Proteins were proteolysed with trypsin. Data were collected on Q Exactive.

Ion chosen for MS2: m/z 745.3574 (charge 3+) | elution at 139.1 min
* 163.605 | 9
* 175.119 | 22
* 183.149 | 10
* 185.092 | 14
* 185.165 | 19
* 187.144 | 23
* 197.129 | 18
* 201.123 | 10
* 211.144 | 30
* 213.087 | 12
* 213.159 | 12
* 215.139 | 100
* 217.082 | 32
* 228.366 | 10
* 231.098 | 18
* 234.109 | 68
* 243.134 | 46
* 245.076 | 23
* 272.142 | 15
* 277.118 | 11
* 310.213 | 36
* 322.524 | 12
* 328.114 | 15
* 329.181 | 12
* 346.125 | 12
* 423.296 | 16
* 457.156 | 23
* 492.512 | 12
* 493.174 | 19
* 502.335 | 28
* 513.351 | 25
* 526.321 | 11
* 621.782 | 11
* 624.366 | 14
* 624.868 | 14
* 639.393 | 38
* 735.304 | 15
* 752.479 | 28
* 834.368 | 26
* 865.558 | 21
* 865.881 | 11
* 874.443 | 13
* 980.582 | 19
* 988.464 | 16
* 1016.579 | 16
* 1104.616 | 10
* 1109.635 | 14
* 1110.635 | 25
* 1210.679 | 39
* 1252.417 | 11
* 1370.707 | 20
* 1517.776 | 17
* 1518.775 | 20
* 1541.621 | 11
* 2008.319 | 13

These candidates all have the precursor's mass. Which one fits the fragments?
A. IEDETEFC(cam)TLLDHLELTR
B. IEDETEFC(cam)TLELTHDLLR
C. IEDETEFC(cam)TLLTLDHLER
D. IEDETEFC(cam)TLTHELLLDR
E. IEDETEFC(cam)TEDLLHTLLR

Answer: E (IEDETEFC(cam)TEDLLHTLLR). Matched fragment ions of the b and y series: 7 for A, 7 for B, 7 for C, 7 for D and 12 for E.

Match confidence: 0.99
Annotation: y1 = 175.119 | a2 = 215.139 | b2 = 243.134 | internal-DET-H2O = 328.114 | internal-DET = 346.125 | y4 = 502.335 | y5 = 639.393 | y6 = 752.479 | y7 = 865.558 | y14 2+ = 874.443 | y8 = 980.582 | y9 = 1109.635 | y10 = 1210.679 | y11 = 1370.707 | y12 = 1517.776 | y12 isotope = 1518.775